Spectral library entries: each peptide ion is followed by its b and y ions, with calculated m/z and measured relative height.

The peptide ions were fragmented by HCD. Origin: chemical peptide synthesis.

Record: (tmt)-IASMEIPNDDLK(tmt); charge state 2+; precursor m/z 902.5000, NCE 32
343.254 | 64 [b1]; 376.276 | 28 [y1]; 414.291 | 23 [b2]; 465.758 | 1 [y6++];
489.360 | 56 [y2]; 501.323 | 19 [b3]; 604.387 | 31 [y3]; 632.364 | 14 [b4];
719.414 | 6 [y4]; 731.376 | 2 [y11++]; 761.406 | 78 [b5]; 833.457 | 4 [y5];
874.491 | 68 [b6]; 930.509 | 100 [y6]; 971.543 | 1 [b7]; 1043.593 | 15 [y7];
1085.586 | 2 [b8]; 1172.636 | 8 [y8]; 1200.613 | 10 [b9]; 1303.677 | 6 [y9];
1315.640 | 15 [b10]; 1390.708 | 11 [y10]; 1428.724 | 3 [b11]; 1461.746 | 15 [y11]

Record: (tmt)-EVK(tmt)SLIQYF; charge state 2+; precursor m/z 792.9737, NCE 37
166.086 | 5 [y1]; 329.150 | 5 [y2]; 359.213 | 11 [b1]; 451.789 | 23 [b4++];
457.208 | 1 [y3]; 458.281 | 6 [b2]; 508.331 | 66 [b5++]; 564.873 | 59 [b6++];
628.903 | 100 [b7++]; 710.434 | 17 [b8++]; 815.539 | 6 [b3]; 902.571 | 11 [b4];
1015.655 | 17 [b5]; 1127.666 | 4 [y7]; 1128.739 | 13 [b6]; 1226.735 | 4 [y8];
1256.798 | 4 [b7]

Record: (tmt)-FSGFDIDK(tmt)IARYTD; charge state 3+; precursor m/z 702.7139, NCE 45
134.045 | 3 [y1]; 235.092 | 14 [y2]; 377.239 | 40 [b1]; 464.271 | 21 [b2];
521.292 | 44 [b3]; 548.322 | 36 [y7++]; 554.257 | 12 [y4]; 605.835 | 4 [y8++];
625.294 | 14 [y5]; 662.377 | 11 [y9++]; 668.361 | 24 [b4]; 684.882 | 31 [b8++];
738.378 | 10 [y6]; 741.424 | 10 [b9++]; 776.942 | 7 [b10++]; 783.387 | 100 [b5];
865.452 | 6 [y13++]; 896.472 | 12 [b6]; 1011.498 | 35 [b7]; 1210.663 | 4 [y8];
1323.747 | 5 [y9]

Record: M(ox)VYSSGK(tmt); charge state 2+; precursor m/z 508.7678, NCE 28
247.111 | 57 [b2]; 376.276 | 6 [y1]; 385.716 | 5 [y5++]; 410.174 | 51 [b3];
433.297 | 34 [y2]; 497.206 | 6 [b4]; 520.329 | 46 [y3]; 607.361 | 85 [y4];
770.425 | 100 [y5]; 869.493 | 4 [y6]

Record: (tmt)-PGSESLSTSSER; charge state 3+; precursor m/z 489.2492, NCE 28
175.119 | 29 [y1]; 290.140 | 5 [y5++]; 391.194 | 14 [y3]; 478.226 | 40 [y4];
579.273 | 46 [y5]; 600.319 | 10 [b4]; 666.305 | 100 [y6]; 687.351 | 10 [b5];
779.389 | 14 [y7]; 800.435 | 7 [b6]; 866.421 | 6 [y8]; 887.467 | 4 [b7]

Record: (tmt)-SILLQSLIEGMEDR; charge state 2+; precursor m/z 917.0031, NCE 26
175.119 | 100 [y1]; 290.146 | 46 [y2]; 317.202 | 38 [b1]; 419.188 | 9 [y3];
430.286 | 52 [b2]; 543.370 | 63 [b3]; 607.250 | 92 [y5]; 656.454 | 60 [b4];
784.513 | 60 [b5]; 849.377 | 27 [y7]; 871.545 | 25 [b6]; 962.461 | 19 [y8];
984.629 | 24 [b7]; 1049.493 | 41 [y9]; 1097.713 | 37 [b8]; 1177.552 | 48 [y10];
1226.756 | 68 [b9]; 1290.636 | 44 [y11]; 1403.720 | 39 [y12]; 1516.804 | 14 [y13];
1543.860 | 19 [b12]; 1658.887 | 43 [b13]

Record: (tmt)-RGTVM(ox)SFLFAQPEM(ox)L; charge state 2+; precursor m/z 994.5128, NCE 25
279.137 | 17 [y2]; 505.233 | 100 [y4]; 633.291 | 7 [y5]; 642.852 | 7 [b9++];
678.371 | 7 [b10++]; 742.400 | 47 [b11++]; 851.397 | 3 [y7]; 855.448 | 27 [b13++];
928.965 | 27 [b14++]; 1024.545 | 3 [b7]; 1137.629 | 10 [b8]; 1284.697 | 10 [b9];
1355.734 | 10 [b10]; 1483.793 | 43 [b11]

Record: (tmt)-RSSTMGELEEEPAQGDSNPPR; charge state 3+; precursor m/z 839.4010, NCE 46
175.119 | 49 [y1]; 193.639 | 3 [b1++]; 237.155 | 1 [b2++]; 272.172 | 18 [y2];
280.671 | 3 [b3++]; 331.195 | 6 [b4++]; 369.224 | 75 [y3]; 386.271 | 19 [b1];
396.715 | 9 [b5++]; 425.226 | 23 [b6++]; 473.303 | 1 [b2]; 483.267 | 13 [y4];
489.747 | 100 [b7++]; 546.289 | 18 [b8++]; 560.335 | 4 [b3]; 570.299 | 86 [y5];
610.811 | 22 [b9++]; 661.383 | 9 [b4]; 675.332 | 6 [b10++]; 685.326 | 8 [y6];
742.348 | 30 [y7]; 788.380 | 3 [b12++]; 792.424 | 6 [b5]; 849.445 | 16 [b6];
870.406 | 16 [y8]; 941.444 | 20 [y9]; 978.488 | 56 [b7]; 1038.496 | 32 [y10];
1091.572 | 6 [b8]; 1167.539 | 4 [y11]; 1220.614 | 10 [b9]; 1296.582 | 1 [y12];
1349.657 | 3 [b10]